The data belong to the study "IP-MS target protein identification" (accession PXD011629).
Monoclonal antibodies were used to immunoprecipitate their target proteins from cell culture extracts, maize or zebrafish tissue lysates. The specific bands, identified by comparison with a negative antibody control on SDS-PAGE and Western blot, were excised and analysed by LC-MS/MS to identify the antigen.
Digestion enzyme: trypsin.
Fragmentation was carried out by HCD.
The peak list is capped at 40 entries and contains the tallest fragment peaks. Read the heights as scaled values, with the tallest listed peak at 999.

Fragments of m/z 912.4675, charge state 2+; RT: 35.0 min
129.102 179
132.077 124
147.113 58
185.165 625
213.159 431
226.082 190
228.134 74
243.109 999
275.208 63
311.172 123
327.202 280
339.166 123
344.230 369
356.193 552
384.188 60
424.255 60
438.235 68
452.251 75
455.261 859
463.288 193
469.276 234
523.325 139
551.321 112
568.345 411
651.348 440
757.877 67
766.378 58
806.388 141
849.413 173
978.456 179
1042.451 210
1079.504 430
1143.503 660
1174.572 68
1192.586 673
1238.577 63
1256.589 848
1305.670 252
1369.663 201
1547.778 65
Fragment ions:
* 147.113 = y1 +K
* 275.208 = y2 +K
* 463.288 = y4 +ST
* 651.348 = y6 +GM
* 766.378 = y7 +D
* 1042.451 = y9 +EM(+15.99)
* 1143.503 = y10 +T
* 1256.589 = y11 +L
* 1369.663 = y12 +I
* 806.388 = y14²⁺ +NQ
* 213.159 = b2 +VI
* 327.202 = b3 +N
* 455.261 = b4 +Q
* 568.345 = b5 +I
* 129.102 = y1-H2O
* 849.413 = y8-CH4SO
* 978.456 = y9-CH4SO
* 1079.504 = y10-CH4SO
* 1192.586 = y11-CH4SO
* 1238.577 = y11-H2O
* 1305.670 = y12-CH4SO
* 1547.778 = y14-CH4SO
* 438.235 = b4-NH3
* 551.321 = b5-NH3
* 185.165 = a2
* 228.134 = int(IN)
* 243.109 = int(NQ)
* 356.193 = int(INQ)
* 469.276 = int(INQI)
Shortlist:
1) VINQILTEM(+15.99)DGMSTKK | near certain
PTMs: oxidation on M9 | Chemical formula: C76H134N20O27S2 | Precursor error: +2.0 ppm | Bond coverage: 11 of 15 | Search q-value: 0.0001 | Species: Homo sapiens